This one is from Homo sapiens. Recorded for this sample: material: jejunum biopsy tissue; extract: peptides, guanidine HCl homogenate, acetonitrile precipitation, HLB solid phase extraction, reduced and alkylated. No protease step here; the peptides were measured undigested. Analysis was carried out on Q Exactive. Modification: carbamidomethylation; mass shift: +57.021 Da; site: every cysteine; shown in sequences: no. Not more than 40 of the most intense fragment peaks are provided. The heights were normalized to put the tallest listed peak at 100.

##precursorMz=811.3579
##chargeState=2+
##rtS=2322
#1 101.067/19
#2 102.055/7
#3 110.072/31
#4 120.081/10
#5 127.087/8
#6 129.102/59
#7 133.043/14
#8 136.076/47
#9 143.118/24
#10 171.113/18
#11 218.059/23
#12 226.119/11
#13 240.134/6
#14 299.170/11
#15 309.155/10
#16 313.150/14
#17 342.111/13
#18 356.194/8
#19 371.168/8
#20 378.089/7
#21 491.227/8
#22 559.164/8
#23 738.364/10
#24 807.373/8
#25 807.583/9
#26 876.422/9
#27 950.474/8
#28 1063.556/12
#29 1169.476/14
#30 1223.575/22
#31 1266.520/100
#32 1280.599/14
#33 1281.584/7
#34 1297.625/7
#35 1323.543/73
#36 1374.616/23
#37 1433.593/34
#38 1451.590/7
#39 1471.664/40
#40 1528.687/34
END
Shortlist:
* AVQGPPERDLCGCY 99%
Modified residues: only the fixed ones
Error: -0.7 ppm
Share of listed intensity explained: 58%
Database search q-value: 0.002
Measured neutral mass: 1620.701 Da
Order taken from the database: A1-V2, P6-D9, C13-Y14
Labelled peaks: 102.055 imm. E | 133.043 imm. C(cam) | 136.076 imm. Y | 143.118 a2 | 171.113 b2 | 218.059 internal-CG | 299.170 b3 | 342.111 y2 | 356.194 b4 | 378.089 internal-CGC | 559.164 y4 | 950.474 b9 | 1063.556 b10 | 1169.476 y9 | 1223.575 b11 | 1266.520 y10 | 1280.599 b12 | 1323.543 y11 | 1433.593 y12-H2O | 1451.590 y12